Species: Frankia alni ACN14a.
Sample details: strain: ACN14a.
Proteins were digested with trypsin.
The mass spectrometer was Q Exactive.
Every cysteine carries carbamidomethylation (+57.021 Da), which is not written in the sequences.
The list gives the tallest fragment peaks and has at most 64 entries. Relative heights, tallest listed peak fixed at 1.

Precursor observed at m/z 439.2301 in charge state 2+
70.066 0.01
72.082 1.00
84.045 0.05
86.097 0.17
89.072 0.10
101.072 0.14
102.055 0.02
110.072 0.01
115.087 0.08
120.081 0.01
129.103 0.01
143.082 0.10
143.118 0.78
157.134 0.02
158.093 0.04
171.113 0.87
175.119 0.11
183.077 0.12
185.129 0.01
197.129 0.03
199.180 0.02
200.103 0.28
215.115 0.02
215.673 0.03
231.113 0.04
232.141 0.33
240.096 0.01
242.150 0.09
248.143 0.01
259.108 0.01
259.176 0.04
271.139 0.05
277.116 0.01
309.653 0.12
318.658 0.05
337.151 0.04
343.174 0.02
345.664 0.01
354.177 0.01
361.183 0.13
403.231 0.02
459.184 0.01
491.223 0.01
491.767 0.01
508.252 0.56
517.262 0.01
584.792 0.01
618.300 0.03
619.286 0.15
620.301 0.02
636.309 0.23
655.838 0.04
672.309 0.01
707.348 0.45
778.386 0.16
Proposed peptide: VAAQFEGR (0.99)
Monoisotopic mass: 876.4454 Da; Matched intensity: 88%; Bond coverage: 7 of 7; Order not shown by the fragments: none
Identified fragments:
y1+ +R: 175.119
y2+ +G: 232.141
y3+ +E: 361.183
y4+ +F: 508.252
y5+ +Q: 636.309
y5++: 318.658
y6+ +A: 707.348
y6++: 354.177
y7+ +A: 778.386
b2+ +VA: 171.113
b3+ +A: 242.150
y1-NH3+: 158.093
y2-NH3+: 215.115
y3-H2O+: 343.174
y4-NH3+: 491.223
y5-H2O+: 618.300
y5-NH3+: 619.286
y5-H2O++: 309.653
y6-NH3++: 345.664
a2+: 143.118
internal AA-CO: 115.087
internal AA: 143.082
internal AQ: 200.103
internal FE-H2O: 259.108
internal AAQ: 271.139
internal FE: 277.116
imm(V): 72.082
imm(E-H2O): 84.045
imm(Q): 101.072
imm(E): 102.055
imm(F): 120.081